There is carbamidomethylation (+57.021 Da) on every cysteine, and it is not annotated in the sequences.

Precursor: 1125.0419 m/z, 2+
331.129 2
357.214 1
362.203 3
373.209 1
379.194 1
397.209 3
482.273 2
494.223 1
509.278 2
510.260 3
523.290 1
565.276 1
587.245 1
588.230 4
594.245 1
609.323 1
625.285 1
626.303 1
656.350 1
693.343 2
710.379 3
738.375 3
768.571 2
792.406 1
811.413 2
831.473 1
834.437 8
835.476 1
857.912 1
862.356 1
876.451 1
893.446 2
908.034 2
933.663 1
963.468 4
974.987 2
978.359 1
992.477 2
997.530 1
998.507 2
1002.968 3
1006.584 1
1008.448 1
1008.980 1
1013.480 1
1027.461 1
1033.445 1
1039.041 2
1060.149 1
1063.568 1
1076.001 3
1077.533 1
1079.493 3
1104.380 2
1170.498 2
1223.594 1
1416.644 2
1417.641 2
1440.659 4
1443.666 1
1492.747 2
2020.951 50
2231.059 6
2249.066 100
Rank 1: VEPANNLATDFNEPLDFSQK (high, 99%)
Modifications: none
Elemental formula: C99H149N25O35
Monoisotopic mass: 2248.0648 Da
Mass error: +2.0 ppm
Bonds covered: 10 of 19
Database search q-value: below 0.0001
Observed mass: 2248.069 Da
Fragment annotation: [(2249.066, "prec+"), (2020.951, "y18+"), (834.437, "y7+"), (1440.659, "y12+"), (963.468, "y8+"), (738.375, "b7+"), (362.203, "y3+"), (397.209, "b4+"), (710.379, "a7+"), (509.278, "y4+"), (893.446, "b9-NH3+"), (1008.448, "b10-NH3+"), (1077.533, "y9+"), (494.223, "b5-NH3+"), (379.194, "b4-H2O+"), (625.285, "b6+")]

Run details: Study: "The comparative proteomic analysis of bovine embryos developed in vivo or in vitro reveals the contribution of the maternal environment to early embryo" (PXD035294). Sample: Bos taurus. Sample details: material: pool of 4 embryos; time: blastocyst. Enzyme: trypsin. MS instrument: timsTOF.